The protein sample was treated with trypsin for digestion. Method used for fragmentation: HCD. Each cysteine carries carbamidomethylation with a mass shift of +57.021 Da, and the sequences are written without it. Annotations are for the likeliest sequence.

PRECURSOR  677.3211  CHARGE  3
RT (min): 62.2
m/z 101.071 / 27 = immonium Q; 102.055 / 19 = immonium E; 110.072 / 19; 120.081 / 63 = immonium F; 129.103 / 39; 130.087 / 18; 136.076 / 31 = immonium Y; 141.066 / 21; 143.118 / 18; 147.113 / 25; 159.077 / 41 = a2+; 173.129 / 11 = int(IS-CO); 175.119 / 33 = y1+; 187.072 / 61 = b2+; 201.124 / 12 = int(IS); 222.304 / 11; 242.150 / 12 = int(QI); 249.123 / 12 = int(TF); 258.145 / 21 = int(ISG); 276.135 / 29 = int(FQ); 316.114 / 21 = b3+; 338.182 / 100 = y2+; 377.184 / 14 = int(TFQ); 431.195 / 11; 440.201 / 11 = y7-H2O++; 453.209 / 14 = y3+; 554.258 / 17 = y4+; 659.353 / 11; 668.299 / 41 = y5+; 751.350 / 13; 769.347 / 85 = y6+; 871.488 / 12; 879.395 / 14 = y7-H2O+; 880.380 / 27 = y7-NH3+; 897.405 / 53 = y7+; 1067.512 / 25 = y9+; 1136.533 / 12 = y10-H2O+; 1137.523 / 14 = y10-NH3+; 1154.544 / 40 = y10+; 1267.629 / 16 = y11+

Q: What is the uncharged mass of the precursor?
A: 2028.941 Da, which is the difference m/z − 1.00728 multiplied by 3.

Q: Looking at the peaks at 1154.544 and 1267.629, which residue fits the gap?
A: A gap of 113.085 fits leucine or isoleucine (L/I), residue mass 113.084.

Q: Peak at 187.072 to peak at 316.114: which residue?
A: Subtraction gives 129.042, which matches the residue mass of glutamate (E) (129.043).

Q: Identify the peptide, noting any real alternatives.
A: GEEATFQISGLQTNTDYR
Probability: 0.99